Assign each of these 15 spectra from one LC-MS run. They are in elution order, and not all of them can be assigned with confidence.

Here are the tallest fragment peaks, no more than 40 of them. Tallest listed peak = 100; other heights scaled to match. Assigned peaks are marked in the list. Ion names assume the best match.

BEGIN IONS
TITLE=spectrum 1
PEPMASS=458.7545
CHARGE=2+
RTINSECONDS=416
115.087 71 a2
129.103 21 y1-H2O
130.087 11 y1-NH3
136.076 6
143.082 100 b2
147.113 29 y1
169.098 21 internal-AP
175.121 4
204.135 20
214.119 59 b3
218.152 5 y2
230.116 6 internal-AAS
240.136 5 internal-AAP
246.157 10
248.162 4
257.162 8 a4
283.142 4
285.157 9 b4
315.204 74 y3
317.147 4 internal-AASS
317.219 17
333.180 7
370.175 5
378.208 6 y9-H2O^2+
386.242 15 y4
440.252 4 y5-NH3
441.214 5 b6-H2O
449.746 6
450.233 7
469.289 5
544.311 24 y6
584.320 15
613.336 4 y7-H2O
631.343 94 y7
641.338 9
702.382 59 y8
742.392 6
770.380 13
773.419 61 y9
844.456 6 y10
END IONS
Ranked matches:
  AAAASSAAPAK at M+1: 99%
Molecular formula: C38H66N12O14
Theoretical neutral mass: 914.4821 Da
Bond coverage: 9 of 10
Neutral mass: 915.494 Da (M+1 peak)
Stretches of unproven order: S6-A7

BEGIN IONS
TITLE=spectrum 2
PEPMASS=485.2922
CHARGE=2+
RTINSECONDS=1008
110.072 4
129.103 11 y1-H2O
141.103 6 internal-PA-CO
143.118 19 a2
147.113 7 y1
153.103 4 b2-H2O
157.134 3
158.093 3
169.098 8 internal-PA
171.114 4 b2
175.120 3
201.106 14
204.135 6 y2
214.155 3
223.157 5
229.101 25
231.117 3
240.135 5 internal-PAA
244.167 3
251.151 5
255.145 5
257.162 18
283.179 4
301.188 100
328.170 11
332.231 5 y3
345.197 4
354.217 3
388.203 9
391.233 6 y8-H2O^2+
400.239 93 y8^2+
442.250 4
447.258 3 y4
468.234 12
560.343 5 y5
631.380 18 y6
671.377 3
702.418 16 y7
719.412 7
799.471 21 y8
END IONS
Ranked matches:
  GIPAAIDKGK: 99%
Molecular formula: C43H76N12O13
Theoretical neutral mass: 968.5655 Da
Error: +4.5 ppm
Bond coverage: 8 of 9
Neutral mass: 968.570 Da
Termini: one end was not made by the enzyme
Stretches of unproven order: G1-I2

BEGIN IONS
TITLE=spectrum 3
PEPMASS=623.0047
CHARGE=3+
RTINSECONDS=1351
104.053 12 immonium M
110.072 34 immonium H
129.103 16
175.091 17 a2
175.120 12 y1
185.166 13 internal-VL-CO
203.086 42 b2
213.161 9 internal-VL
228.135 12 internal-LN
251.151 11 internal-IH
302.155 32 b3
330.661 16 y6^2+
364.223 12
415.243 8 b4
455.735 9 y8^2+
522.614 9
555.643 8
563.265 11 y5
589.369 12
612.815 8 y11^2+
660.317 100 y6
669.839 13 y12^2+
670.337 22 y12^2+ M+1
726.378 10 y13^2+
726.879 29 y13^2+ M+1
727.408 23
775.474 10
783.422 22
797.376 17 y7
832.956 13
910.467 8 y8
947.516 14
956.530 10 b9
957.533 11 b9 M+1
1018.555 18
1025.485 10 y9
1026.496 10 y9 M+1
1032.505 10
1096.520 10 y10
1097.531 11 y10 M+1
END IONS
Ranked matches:
  MAVLLNKADIHPGMAER at M+1: 98%
Molecular formula: C80H136N24O23S2
Theoretical neutral mass: 1864.9652 Da
Bond coverage: 12 of 16
Neutral mass: 1865.992 Da (M+1 peak)
Stretches of unproven order: M1-A2, G13-E16

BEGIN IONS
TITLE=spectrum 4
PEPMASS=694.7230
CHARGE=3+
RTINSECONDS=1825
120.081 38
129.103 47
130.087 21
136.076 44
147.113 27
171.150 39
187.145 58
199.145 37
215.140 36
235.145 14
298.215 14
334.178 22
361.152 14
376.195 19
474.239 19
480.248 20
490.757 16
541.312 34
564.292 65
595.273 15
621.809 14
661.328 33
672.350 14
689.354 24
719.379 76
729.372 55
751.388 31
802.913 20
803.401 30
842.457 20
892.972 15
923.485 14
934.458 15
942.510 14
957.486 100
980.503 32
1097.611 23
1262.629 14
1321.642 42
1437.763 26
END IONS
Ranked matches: unidentified
Neutral mass: 2081.147 Da

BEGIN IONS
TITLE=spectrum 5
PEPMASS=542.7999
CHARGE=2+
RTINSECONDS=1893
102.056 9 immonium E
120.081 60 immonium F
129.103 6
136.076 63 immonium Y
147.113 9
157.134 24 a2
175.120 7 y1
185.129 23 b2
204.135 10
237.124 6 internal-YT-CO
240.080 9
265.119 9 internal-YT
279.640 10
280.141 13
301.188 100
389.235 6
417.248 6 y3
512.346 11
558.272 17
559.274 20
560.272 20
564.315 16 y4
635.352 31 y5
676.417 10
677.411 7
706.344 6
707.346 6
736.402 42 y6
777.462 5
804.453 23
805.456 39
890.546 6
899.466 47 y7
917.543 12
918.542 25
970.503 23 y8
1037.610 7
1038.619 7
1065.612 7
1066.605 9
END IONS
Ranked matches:
  LAYTAFLER at M+1: 99%
Molecular formula: C51H78N12O14
Theoretical neutral mass: 1082.5760 Da
Bond coverage: 7 of 8
Neutral mass: 1083.585 Da (M+1 peak)
Stretches of unproven order: L7-E8

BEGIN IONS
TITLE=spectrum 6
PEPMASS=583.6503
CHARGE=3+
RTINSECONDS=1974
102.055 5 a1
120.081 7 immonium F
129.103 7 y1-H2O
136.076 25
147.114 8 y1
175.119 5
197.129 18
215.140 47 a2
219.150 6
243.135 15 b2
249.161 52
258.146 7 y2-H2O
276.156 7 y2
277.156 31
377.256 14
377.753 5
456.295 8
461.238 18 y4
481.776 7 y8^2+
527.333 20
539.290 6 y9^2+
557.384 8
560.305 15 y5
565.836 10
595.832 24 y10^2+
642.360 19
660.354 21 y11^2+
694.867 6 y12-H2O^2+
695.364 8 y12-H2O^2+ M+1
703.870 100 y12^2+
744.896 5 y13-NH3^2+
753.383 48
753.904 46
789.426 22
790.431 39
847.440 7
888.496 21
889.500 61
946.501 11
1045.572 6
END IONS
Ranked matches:
  EIVSELDRFVVGQEK at M+1: 99%
Molecular formula: C77H126N20O26
Theoretical neutral mass: 1746.9152 Da
Bond coverage: 10 of 14
Neutral mass: 1747.929 Da (M+1 peak)
Stretches of unproven order: E1-I2, R8-V10, G12-Q13

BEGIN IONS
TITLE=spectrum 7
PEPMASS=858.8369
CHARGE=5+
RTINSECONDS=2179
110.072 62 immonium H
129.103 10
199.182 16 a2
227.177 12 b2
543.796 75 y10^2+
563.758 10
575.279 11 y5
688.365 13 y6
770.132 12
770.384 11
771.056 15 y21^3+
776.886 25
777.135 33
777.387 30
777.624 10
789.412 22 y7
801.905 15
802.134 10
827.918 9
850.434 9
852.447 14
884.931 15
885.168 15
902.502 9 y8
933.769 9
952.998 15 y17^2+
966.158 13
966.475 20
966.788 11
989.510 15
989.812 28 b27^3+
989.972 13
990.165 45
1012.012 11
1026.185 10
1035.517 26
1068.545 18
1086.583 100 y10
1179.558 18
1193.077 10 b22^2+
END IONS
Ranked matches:
  LIAPARDKPWGYGGYFADPDGHPWEVAHVPSLTLDVEGR at M+1: 90%
Molecular formula: C198H286N52O56
Theoretical neutral mass: 4288.1130 Da
Bond coverage: 9 of 38
Neutral mass: 4289.148 Da (M+1 peak)
Stretches of unproven order: A3-D18, P19-H22, P23-A27, H28-V29, P30-S31, D35-R39

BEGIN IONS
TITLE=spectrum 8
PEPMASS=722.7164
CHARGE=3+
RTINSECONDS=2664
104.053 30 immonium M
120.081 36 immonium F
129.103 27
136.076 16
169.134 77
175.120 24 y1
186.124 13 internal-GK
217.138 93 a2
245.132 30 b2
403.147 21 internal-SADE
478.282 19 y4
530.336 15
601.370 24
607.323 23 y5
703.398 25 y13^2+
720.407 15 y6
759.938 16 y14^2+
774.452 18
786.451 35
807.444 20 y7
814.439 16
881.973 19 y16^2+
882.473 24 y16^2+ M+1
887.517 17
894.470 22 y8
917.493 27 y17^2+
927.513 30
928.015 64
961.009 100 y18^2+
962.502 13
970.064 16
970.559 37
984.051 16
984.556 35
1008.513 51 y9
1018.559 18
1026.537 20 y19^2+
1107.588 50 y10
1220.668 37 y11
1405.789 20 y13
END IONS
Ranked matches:
  LMSADEIGKIVNSSLEFGVR at M+1: 99%
Molecular formula: C94H157N25O31S
Theoretical neutral mass: 2164.1198 Da
Bond coverage: 15 of 19
Neutral mass: 2165.127 Da (M+1 peak)
Stretches of unproven order: D5-E6, G8-K9, F17-V19

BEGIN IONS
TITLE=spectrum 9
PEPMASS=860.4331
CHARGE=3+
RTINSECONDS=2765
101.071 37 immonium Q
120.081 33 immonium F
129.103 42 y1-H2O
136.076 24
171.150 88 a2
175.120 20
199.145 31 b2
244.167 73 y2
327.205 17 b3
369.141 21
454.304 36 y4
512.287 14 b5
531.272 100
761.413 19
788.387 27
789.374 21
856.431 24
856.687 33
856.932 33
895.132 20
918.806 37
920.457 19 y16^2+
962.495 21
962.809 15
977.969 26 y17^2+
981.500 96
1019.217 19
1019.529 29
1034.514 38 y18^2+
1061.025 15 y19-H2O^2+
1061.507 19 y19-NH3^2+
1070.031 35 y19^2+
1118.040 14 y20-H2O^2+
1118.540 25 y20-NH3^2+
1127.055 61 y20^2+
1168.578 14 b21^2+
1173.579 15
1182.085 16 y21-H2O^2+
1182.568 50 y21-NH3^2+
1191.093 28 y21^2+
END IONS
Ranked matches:
  VVQNAIDDMVFAVEEGKEIPLPK plus a calcium ion in place of two protons (+37.947 Da), site not determined: 40%
Neutral mass: 2578.277 Da

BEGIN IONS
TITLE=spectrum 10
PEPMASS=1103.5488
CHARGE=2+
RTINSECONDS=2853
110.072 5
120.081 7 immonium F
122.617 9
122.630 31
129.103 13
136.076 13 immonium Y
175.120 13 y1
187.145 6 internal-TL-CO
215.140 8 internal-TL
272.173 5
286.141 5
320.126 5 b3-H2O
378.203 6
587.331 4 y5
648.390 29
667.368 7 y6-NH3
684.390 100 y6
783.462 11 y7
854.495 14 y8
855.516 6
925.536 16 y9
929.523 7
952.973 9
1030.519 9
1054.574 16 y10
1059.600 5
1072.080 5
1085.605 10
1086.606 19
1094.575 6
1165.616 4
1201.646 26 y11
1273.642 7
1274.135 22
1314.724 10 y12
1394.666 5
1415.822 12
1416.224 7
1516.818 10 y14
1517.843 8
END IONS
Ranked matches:
  YSSMGYTTLFEAAVPPMLAR at M+1: 99%
Molecular formula: C100H153N23O29S2
Theoretical neutral mass: 2204.0646 Da
Bond coverage: 10 of 19
Neutral mass: 2205.083 Da (M+1 peak)
Stretches of unproven order: Y1-Y6, P16-A19

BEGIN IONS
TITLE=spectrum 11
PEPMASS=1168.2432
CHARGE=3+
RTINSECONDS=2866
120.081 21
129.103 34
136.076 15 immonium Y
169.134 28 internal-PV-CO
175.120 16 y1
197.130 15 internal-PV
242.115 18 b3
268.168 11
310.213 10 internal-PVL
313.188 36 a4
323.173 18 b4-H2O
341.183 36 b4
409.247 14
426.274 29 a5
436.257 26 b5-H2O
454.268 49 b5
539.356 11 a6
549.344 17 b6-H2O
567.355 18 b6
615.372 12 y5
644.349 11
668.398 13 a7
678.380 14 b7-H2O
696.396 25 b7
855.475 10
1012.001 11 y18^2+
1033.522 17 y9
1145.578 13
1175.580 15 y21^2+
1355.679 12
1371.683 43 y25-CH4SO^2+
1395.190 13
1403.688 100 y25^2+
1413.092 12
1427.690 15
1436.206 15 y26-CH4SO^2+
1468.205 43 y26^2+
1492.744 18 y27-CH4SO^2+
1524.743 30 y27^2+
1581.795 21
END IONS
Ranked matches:
  SGPVLLEPIMDVEVVTPDEYLGDVM(ox)GDLNGRR at M+1: 85%
  SGPVLLEPIMDVEVVTP(ox)DEYLGDVMGDLNGRR at M+1: 5%
Positional isomers that this scan does not fully resolve.
Molecular formula: C151H245N39O52S2
Theoretical neutral mass: 3500.7167 Da
Bond coverage: 10 of 31
Neutral mass: 3501.708 Da (M+1 peak)
Stretches of unproven order: S1-P3, P8-D11, V12-V14, V15-D23, V24-D27, L28-R31

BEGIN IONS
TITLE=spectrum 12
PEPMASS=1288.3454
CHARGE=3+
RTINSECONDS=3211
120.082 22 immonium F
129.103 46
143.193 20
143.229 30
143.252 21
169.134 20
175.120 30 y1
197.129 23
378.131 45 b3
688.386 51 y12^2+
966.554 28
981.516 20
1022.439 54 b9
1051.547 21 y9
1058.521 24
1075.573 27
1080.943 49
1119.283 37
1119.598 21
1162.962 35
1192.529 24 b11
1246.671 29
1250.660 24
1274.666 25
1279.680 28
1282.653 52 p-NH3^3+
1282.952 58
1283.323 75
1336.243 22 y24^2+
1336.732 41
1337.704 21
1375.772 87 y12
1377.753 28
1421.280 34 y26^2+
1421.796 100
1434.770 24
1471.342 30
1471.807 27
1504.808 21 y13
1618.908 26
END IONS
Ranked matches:
  DFDMN(deam)GNKVGIGQLEVVDLSILEPVKAGLYEEITR: 50%
  DFDMNGN(deam)KVGIGQLEVVDLSILEPVKAGLYEEITR: 10%
Neutral mass: 3862.014 Da

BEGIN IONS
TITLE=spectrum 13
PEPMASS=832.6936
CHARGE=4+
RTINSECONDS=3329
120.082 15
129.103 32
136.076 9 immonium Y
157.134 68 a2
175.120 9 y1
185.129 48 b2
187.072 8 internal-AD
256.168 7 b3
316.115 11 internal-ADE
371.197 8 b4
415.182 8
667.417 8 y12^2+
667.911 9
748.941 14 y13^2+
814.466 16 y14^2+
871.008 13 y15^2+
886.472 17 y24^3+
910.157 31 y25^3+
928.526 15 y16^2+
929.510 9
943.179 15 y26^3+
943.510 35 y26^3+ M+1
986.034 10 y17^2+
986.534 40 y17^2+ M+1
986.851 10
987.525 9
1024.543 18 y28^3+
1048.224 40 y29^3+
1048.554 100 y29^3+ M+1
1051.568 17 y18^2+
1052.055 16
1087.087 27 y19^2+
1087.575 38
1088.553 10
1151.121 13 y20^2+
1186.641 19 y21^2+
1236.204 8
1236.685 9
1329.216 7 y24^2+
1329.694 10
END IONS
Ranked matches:
  ALADEVAGEVAKAMDDLMYTGLVSRPIHVVR at M+1: 99%
Molecular formula: C145H240N40O45S2
Theoretical neutral mass: 3325.7163 Da
Bond coverage: 17 of 30
Neutral mass: 3326.745 Da (M+1 peak)
Stretches of unproven order: A1-L2, G8-V10, T20-V30

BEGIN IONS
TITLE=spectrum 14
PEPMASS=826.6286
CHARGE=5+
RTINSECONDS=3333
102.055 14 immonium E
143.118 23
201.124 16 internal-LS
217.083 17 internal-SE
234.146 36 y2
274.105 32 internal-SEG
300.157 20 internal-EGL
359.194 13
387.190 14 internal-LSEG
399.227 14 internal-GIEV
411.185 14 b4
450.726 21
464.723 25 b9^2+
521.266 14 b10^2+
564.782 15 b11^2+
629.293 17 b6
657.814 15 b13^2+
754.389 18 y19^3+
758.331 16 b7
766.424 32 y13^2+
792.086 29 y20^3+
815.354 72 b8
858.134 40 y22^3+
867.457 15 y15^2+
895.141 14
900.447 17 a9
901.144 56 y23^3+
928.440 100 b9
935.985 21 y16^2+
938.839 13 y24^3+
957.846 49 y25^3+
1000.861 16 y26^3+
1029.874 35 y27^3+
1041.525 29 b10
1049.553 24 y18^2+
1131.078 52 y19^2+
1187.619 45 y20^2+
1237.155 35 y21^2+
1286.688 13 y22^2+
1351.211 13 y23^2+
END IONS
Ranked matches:
  MAHAFAEGLLSEGIEVVIYNLHSDERSEIVKDILDSK at M+1: 99%
Molecular formula: C182H291N47O60S
Theoretical neutral mass: 4127.0885 Da
Bond coverage: 19 of 36
Neutral mass: 4128.107 Da (M+1 peak)
Stretches of unproven order: M1-A4, F5-A6, N20-L21, S23-D24, E25-D35, S36-K37

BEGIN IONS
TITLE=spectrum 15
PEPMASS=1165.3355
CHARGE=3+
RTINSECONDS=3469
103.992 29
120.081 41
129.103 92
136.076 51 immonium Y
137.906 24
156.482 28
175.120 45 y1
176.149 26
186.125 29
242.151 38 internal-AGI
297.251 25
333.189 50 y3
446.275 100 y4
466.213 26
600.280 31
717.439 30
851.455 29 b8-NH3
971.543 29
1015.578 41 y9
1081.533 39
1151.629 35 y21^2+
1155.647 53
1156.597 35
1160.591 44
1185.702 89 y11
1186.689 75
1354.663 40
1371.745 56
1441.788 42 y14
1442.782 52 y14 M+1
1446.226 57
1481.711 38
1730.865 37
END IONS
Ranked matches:
  EMLPVLGKPIIQYVIEDLANAGIDDILIITGR at M+1: 25%
  EMLPVLGKPIIQYVIEDLANAGIEDILVITGR at M+1: 20%
  EMLPVLGKPIIQYVIEDLAN(deam)AGIEDILVITGR: 10%
Neutral mass: 3492.985 Da (M+1 peak)

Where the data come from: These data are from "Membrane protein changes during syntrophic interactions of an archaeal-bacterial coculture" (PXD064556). Species listed for the study: Nitratidesulfovibrio vulgaris str. Hildenborough and Methanococcus maripaludis S2. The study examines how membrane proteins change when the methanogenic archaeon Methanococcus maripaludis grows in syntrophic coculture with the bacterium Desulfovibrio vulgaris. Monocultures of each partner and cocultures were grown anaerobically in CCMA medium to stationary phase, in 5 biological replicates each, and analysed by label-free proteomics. Recorded for this sample: material: whole cells; medium: CCMA medium, anaerobic, 37 °C; time: stationary phase. The protease used was trypsin. Spectra were acquired by HCD fragmentation; the instrument was Orbitrap Exploris 480.